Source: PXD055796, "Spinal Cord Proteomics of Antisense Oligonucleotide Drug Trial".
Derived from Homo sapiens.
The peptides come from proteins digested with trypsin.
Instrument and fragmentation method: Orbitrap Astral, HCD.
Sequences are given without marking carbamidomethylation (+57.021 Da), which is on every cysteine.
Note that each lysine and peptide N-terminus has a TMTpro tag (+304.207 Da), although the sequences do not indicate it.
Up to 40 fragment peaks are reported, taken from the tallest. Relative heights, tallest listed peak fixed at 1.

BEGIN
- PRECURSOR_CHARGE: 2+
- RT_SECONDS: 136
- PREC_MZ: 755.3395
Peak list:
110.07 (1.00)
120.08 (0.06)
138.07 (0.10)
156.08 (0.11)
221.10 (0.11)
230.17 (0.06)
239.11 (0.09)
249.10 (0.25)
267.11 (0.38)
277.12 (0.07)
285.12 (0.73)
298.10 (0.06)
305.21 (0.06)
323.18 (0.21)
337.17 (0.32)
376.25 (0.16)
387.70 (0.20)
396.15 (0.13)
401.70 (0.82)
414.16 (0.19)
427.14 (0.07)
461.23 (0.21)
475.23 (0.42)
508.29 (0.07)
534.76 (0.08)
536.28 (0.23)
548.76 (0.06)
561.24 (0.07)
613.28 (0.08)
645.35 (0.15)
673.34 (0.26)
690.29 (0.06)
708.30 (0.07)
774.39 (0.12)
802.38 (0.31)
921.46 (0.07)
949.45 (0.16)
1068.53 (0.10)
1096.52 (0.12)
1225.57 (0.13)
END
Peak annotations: [(110.07, "imm(H)"), (401.70, "b(4)++"), (285.12, "y(2)"), (475.23, "b(5)++"), (267.11, "y(2)-H2O"), (802.38, "b(4)"), (673.34, "b(3)"), (536.28, "b(2)"), (414.16, "y(3)"), (949.45, "b(5)"), (376.25, "b(1)"), (645.35, "a(3)"), (1225.57, "b(7)"), (396.15, "y(3)-H2O"), (774.39, "a(4)"), (1096.52, "b(6)"), (1068.53, "a(6)"), (613.28, "b(7)++"), (921.46, "a(5)"), (708.30, "y(5)"), (508.29, "a(2)"), (427.14, "int CHE"), (277.12, "int EF"), (548.76, "b(6)++"), (690.29, "y(5)-H2O"), (298.10, "int CH"), (305.21, "intact tag"), (120.08, "imm(F)")]
Match: ACHEFFEHE [0.99]
Modifications: only the fixed ones | Chemical formula: C61[13C]7H93N15[15N]2O20S | Calculated mass: 1508.6679 Da | Bond coverage: 7 of 8 | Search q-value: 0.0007 | From protein: Protein S100-B (S100B, P04271) | Position in protein: 84-92 | Organism: Homo sapiens | Measured neutral mass: 1508.664 Da | Stretches of unproven order: H8-E9